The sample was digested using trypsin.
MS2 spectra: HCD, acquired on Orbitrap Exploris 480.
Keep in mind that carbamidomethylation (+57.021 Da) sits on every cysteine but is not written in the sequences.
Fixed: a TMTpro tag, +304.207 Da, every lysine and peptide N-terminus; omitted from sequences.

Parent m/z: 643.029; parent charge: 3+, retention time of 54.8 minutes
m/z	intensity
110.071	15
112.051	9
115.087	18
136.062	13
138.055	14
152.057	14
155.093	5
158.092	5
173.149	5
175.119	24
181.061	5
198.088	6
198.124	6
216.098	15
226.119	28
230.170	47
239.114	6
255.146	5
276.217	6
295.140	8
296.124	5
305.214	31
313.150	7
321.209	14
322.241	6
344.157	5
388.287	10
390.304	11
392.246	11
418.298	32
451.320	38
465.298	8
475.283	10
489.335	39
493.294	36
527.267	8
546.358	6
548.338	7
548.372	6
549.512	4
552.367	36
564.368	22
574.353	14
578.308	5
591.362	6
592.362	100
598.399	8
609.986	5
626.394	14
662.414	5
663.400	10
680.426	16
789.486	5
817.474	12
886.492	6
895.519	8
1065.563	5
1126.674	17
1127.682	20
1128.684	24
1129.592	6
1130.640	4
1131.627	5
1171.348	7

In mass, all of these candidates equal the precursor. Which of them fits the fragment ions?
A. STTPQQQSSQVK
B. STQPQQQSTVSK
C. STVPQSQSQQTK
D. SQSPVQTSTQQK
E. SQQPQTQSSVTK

The answer is C, STVPQSQSQQTK. Ion types: b and y; matched: 3 for A, 3 for B, 8 for C, 3 for D and 3 for E.

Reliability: 99%
Annotated peaks:
451.320,y1+
552.367,y2+
680.426,y3+
895.519,y5+
392.246,b1+
493.294,b2+
592.362,b3+
817.474,b5+
662.414,y3-H2O+
663.400,y3-NH3+
475.283,b2-H2O+
574.353,b3-H2O+
886.492,b6-H2O+
465.298,a2+
564.368,a3+
295.140,internal PQS-H2O
313.150,internal PQS
344.157,internal QSQ
305.214,intact tag